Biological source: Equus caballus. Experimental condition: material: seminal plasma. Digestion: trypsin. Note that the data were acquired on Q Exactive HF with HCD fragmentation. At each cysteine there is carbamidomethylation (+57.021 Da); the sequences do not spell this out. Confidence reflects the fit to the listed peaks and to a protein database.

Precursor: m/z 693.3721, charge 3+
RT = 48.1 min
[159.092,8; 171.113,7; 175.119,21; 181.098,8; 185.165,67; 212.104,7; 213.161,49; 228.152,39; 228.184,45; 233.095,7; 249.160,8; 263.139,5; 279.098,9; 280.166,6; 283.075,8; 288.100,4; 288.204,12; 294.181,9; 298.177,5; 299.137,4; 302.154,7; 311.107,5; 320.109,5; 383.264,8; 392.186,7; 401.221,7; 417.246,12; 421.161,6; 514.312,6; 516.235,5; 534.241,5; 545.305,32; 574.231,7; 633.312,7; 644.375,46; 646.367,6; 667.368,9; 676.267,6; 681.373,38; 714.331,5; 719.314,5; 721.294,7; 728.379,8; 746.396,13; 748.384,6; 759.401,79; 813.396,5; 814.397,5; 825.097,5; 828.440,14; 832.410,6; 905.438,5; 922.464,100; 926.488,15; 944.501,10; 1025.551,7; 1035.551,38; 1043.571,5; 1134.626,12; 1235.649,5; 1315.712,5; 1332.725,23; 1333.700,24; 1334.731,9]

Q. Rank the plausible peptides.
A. VILGMMTPTVLYDVQELR
Confidence: 99%

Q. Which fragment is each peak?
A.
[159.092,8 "?"; 171.113,7 "internal LG"; 175.119,21 "y1"; 181.098,8 "?"; 185.165,67 "a2"; 212.104,7 "?"; 213.161,49 "b2"; 228.152,39 "?"; 228.184,45 "?"; 233.095,7 "internal MT"; 249.160,8 "?"; 263.139,5 "?"; 279.098,9 "internal YD"; 280.166,6 "internal PTV-H2O"; 283.075,8 "?"; 288.100,4 "?"; 288.204,12 "y2"; 294.181,9 "?"; 298.177,5 "internal PTV"; 299.137,4 "?"; 302.154,7 "internal LGM"; 311.107,5 "?"; 320.109,5 "internal GMM"; 383.264,8 "b4"; 392.186,7 "internal LYD"; 401.221,7 "?"; 417.246,12 "y3"; 421.161,6 "internal GMMT"; 514.312,6 "b5"; 516.235,5 "?"; 534.241,5 "?"; 545.305,32 "y4"; 574.231,7 "?"; 633.312,7 "?"; 644.375,46 "y5"; 646.367,6 "?"; 667.368,9 "?"; 676.267,6 "?"; 681.373,38 "?"; 714.331,5 "?"; 719.314,5 "?"; 721.294,7 "?"; 728.379,8 "b7-H2O"; 746.396,13 "b7"; 748.384,6 "?"; 759.401,79 "y6"; 813.396,5 "?"; 814.397,5 "?"; 825.097,5 "?"; 828.440,14 "?"; 832.410,6 "?"; 905.438,5 "y7-NH3"; 922.464,100 "y7"; 926.488,15 "b9-H2O"; 944.501,10 "b9"; 1025.551,7 "b10-H2O"; 1035.551,38 "y8"; 1043.571,5 "b10"; 1134.626,12 "y9"; 1235.649,5 "?"; 1315.712,5 "?"; 1332.725,23 "y11"; 1333.700,24 "?"; 1334.731,9 "?"]